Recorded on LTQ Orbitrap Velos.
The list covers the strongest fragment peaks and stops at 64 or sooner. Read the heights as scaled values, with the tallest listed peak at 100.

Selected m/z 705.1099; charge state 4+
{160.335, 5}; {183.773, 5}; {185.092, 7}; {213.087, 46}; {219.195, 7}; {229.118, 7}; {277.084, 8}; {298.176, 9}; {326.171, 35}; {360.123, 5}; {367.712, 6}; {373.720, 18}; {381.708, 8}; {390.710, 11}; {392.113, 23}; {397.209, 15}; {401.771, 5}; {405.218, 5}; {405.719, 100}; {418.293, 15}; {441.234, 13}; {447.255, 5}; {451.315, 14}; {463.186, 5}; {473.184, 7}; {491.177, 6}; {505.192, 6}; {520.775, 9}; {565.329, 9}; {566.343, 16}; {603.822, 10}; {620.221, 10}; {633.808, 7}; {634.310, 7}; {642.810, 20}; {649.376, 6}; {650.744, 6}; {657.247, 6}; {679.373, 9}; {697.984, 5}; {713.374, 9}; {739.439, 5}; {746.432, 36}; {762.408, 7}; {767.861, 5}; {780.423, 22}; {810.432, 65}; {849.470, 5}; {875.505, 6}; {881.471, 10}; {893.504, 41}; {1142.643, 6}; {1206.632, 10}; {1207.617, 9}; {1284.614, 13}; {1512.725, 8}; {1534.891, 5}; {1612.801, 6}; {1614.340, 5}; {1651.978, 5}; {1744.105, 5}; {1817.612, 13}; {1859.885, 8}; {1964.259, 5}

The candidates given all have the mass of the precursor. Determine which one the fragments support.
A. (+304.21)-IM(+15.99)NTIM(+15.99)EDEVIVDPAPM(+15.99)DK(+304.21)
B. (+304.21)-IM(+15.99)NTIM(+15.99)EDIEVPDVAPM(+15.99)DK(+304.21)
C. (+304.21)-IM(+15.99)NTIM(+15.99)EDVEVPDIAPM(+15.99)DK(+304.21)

Result: C, (+304.21)-IM(+15.99)NTIM(+15.99)EDVEVPDIAPM(+15.99)DK(+304.21).

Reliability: high, 98%
Fragment assignments:
185.092  PD-28 internal
213.087  PD internal
229.118  VE internal
277.084  M(+15.99)E internal
326.171  EVP internal
360.123  PM(+15.99)D internal
373.720  y4-64^2+
392.113  M(+15.99)ED internal
397.209  y4-17^2+
405.719  y4^2+
418.293  b1
441.234  y5^2+
451.315  y1
473.184  EDVE internal
491.177  M(+15.99)EDV internal
505.192  IM(+15.99)ED internal
565.329  b2
566.343  y2
603.822  y8^2+
649.376  y3-64
679.373  b3
713.374  y3
746.432  y4-64
762.408  b4-18
780.423  b4
810.432  y4
875.505  b5-18
881.471  y5
893.504  b5
1142.643  y8-64
1206.632  y8
1207.617  y8 13C
1284.614  b8
1512.725  b10